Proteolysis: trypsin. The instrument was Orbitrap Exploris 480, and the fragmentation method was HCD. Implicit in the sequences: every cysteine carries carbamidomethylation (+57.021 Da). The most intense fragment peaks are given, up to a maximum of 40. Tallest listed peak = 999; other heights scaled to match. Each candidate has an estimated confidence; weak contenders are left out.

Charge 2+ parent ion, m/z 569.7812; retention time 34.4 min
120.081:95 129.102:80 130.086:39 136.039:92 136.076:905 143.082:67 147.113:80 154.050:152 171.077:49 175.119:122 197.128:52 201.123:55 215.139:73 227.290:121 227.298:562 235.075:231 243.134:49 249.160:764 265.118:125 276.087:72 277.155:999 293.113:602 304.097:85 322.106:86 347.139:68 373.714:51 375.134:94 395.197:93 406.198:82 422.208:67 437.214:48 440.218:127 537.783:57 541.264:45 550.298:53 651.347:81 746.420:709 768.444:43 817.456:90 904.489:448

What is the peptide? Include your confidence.
* SM(+15.99)SAPVIFDR | high, 99%

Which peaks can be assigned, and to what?
| m/z | ion |
|---|---|
| 120.081 | immonium F |
| 171.077 | b2-CH4SO |
| 175.119 | y1 |
| 235.075 | b2 |
| 304.097 | b3-H2O |
| 322.106 | b3 |
| 373.714 | y6++ |
| 375.134 | b4-H2O |
| 437.214 | y3 |
| 537.783 | precursor-CH4SO++ |
| 550.298 | y4 |
| 746.420 | y6 |
| 817.456 | y7 |
| 904.489 | y8 |

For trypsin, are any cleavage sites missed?
No.

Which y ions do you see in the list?
y1, y3, y4, y6, y7 and y8.

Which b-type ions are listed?
b2 and b3.

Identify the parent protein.
Sorting nexin-2 (SNX2, O60749), residues 117 to 126.